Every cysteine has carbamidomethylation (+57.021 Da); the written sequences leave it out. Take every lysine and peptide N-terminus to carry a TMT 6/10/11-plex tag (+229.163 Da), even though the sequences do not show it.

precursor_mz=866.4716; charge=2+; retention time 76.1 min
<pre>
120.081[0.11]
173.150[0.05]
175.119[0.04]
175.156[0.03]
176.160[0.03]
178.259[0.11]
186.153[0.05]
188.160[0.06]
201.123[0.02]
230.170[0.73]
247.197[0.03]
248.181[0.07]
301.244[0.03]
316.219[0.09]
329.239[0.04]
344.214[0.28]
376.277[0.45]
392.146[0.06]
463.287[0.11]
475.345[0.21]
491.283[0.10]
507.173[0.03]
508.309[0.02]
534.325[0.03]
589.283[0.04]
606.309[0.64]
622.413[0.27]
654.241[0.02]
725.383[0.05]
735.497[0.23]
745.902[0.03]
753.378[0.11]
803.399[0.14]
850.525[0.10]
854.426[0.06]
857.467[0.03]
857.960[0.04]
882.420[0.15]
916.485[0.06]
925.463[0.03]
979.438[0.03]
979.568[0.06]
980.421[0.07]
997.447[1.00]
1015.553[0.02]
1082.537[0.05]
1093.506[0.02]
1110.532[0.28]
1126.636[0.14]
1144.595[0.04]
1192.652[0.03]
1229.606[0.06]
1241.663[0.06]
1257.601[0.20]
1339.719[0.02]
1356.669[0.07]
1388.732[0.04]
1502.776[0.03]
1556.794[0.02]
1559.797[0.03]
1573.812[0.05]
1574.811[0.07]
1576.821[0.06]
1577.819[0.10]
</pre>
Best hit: NFDFEDIFVK
Chance of being right: 99%
Modifications: only the fixed ones
Molecular formula: C77[13C]8H124N14[15N]2O22
Calculated monoisotopic mass: 1730.9285 Da
Precursor error: +0.1 ppm
Share of listed intensity explained: 82%
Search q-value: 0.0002
Protein: NADH dehydrogenase [ubiquinone] 1 alpha subcomplex subunit 9, mitochondrial (Ndufa9, G3GUK6)
Species: Cricetulus griseus
Neutral mass: 1730.929 Da
Residues the ladder does not order: none
Annotated peaks:
mz,ion
120.081,imm(F)
230.170,cleaved tag
316.219,a1
344.214,b1
376.277,y1
392.146,int(DFE)
463.287,a2
475.345,y2
491.283,b2
507.173,int(DFED)
589.283,b3-NH3
606.309,b3
622.413,y3
725.383,a4
735.497,y4
753.378,b4
850.525,y5
854.426,a5
857.467,precursor-H2O++
857.960,precursor-NH3++
882.420,b5
979.438,b6-H2O
979.568,y6
980.421,b6-NH3
997.447,b6
1082.537,a7
1093.506,b7-NH3
1110.532,b7
1126.636,y7
1229.606,a8
1241.663,y8
1257.601,b8
1356.669,b9
1388.732,y9

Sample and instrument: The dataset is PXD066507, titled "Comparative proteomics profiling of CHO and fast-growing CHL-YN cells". Sample origin: Cricetulus griseus. Conditions of this sample: tmt channels: CHO-K1-IgG cells, CHL-YN-IgG cells, lung tissue (triplicates); fraction: 12. Proteolysis was carried out with trypsin. Run on Orbitrap Fusion Lumos, fragmented with HCD.